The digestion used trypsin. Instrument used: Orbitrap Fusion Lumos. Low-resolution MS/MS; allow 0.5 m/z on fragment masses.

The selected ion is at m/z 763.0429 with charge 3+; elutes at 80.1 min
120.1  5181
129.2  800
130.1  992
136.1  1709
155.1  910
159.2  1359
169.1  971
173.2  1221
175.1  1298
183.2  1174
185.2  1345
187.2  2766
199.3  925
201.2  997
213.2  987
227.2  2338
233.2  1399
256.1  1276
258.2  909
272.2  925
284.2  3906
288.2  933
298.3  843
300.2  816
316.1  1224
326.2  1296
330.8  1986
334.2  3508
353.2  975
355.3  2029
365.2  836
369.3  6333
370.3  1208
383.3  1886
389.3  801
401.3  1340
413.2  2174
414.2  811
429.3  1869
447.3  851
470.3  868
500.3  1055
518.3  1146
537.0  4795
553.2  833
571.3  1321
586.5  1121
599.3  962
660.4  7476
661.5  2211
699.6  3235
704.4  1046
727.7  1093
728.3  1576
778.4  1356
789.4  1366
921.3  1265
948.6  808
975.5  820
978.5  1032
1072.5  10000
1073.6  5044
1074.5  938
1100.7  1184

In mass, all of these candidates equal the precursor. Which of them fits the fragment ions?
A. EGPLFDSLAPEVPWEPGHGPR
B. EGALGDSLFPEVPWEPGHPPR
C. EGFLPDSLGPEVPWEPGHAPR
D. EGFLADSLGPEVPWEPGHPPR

Candidate D.

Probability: 99%
Ions assigned: y1 at 175.1, y2 at 272.2, y3 at 369.3, y3++ at 185.2, y6 at 660.4, y6++ at 330.8, y7 at 789.4, y8 at 975.5, y9 at 1072.5, y9++ at 537.0, y10++ at 586.5, y12++ at 699.6, y13++ at 728.3, y17++ at 921.3, b2 at 187.2, b3 at 334.2, b4 at 447.3, b5 at 518.3, b2-H2O at 169.1, b3-H2O at 316.1, b4-H2O at 429.3, b12-H2O++ at 599.3, immonium F at 120.1, y3 isotope at 370.3, y6 isotope at 661.5, y9 isotope at 1073.6